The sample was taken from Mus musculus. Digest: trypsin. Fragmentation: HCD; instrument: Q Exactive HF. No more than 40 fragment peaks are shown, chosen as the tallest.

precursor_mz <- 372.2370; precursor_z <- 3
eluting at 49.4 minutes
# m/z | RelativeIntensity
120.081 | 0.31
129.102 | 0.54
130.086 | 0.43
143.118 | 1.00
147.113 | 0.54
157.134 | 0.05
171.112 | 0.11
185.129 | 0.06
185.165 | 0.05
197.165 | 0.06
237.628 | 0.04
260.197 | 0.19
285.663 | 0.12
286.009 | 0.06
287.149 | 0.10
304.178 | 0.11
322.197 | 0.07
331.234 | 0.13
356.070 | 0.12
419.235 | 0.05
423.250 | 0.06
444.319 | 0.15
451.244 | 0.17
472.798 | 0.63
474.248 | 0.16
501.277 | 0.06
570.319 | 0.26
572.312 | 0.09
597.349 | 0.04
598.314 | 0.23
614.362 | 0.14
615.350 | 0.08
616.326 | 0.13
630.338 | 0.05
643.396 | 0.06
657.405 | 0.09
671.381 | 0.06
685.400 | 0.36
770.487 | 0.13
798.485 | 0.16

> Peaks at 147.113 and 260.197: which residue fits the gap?
The residue mass of leucine or isoleucine (L/I) is 113.084, which matches the gap of 113.084.

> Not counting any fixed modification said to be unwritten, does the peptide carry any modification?
No reportable modification.

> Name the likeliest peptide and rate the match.
GIGRSTVLALK 0.99

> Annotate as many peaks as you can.
y1: 147.113
y2: 260.197
y3: 331.234
y4: 444.319
y9 2+: 472.798
b2: 171.112
b6: 572.312
b7: 671.381
y1-H2O: 129.102
y1-NH3: 130.086
a2: 143.118
int. LA-CO: 157.134
int. LA: 185.129

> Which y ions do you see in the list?
y1, y2, y3, y4 and y9.

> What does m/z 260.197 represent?
That peak, m/z 260.197, is y2: the last 2 residues (LK), charge 1+.

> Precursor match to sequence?
+2.0 ppm, based on a calculated m/z of 372.2363.

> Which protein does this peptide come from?
L-xylulose reductase (Dcxr, Q91X52), residues 18 to 28.